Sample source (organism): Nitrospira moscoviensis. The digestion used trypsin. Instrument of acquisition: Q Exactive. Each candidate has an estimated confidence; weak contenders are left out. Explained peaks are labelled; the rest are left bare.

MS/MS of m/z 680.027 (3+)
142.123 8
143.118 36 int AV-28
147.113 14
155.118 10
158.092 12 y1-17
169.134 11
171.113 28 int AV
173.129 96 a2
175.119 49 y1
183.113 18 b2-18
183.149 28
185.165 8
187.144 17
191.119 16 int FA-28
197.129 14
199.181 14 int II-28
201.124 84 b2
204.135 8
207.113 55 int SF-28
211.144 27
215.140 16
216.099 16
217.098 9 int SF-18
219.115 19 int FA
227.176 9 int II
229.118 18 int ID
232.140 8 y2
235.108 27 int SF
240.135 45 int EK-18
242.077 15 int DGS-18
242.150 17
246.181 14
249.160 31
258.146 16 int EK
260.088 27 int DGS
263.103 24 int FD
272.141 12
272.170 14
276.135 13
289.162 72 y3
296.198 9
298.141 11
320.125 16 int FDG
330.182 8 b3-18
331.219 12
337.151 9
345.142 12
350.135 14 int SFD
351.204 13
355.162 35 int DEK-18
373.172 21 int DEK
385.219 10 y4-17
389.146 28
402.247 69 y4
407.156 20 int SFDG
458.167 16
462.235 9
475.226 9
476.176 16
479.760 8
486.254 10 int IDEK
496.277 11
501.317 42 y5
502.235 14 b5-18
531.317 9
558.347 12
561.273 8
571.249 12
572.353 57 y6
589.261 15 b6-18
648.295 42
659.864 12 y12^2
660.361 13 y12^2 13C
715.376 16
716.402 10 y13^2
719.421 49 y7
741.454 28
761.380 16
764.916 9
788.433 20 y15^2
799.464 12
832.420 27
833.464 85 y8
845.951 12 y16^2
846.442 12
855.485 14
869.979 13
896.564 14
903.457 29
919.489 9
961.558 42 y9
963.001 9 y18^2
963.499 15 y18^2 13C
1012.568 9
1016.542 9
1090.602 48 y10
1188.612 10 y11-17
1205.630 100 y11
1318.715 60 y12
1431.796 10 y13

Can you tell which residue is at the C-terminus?
R, arginine.

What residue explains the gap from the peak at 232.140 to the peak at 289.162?
Gap: 57.022 | Match: glycine (G) | Residue mass: 57.021

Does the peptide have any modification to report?
No, none.

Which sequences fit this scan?
ISFDGSIIDEKNFAVIGGR
Conf.: 99%